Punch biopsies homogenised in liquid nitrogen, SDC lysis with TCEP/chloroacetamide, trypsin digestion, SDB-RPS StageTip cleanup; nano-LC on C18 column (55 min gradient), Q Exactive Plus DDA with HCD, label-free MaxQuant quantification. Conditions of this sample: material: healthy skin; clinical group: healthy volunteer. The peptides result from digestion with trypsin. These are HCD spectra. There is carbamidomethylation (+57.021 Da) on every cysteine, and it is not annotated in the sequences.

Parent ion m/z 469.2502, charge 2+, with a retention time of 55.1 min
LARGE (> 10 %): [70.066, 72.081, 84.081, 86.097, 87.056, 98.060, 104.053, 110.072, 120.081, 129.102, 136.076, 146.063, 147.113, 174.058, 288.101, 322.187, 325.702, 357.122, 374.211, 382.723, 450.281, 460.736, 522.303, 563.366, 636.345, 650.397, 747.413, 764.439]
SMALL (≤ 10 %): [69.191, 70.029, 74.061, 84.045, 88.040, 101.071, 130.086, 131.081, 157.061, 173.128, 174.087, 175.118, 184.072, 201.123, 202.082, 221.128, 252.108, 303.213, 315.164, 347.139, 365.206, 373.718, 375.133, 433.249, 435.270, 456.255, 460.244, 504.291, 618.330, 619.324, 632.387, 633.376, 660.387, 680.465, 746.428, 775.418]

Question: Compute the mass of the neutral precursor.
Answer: Mass (neutral) 936.486 Da, computed as (m/z − 1.00728) × 2.

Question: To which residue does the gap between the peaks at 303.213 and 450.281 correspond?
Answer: They sit 147.068 apart, and that matches phenylalanine (F) (residue mass 147.068).

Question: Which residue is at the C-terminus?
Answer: Lysine (K).

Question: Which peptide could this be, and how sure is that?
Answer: (ac)-MNSLFRK
Probability: 0.99

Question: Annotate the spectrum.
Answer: 84.081 -> imm K-17; 86.097 -> imm L/I; 87.056 -> imm N; 104.053 -> imm M; 120.081 -> imm F; 129.102 -> y1-18; 130.086 -> y1-17; 146.063 -> a1; 147.113 -> y1; 173.128 -> internal SL-28; 174.058 -> b1; 174.087 -> internal NS-28; 184.072 -> internal NS-18; 201.123 -> internal SL; 202.082 -> internal NS; 288.101 -> b2; 303.213 -> y2; 315.164 -> internal NSL; 325.702 -> y5(2+); 347.139 -> a3; 357.122 -> b3-18; 373.718 -> y6-18(2+); 374.211 -> y6-17(2+); 375.133 -> b3; 382.723 -> y6(2+); 450.281 -> y3; 460.244 -> prec-18(2+); 460.736 -> prec-17(2+); 504.291 -> internal SLFR; 563.366 -> y4; 632.387 -> y5-18; 633.376 -> y5-17; 650.397 -> y5; 746.428 -> y6-18; 747.413 -> y6-17; 764.439 -> y6

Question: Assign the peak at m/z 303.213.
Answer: The peak at m/z 303.213 is y2: the last 2 residues (RK), charge 1+.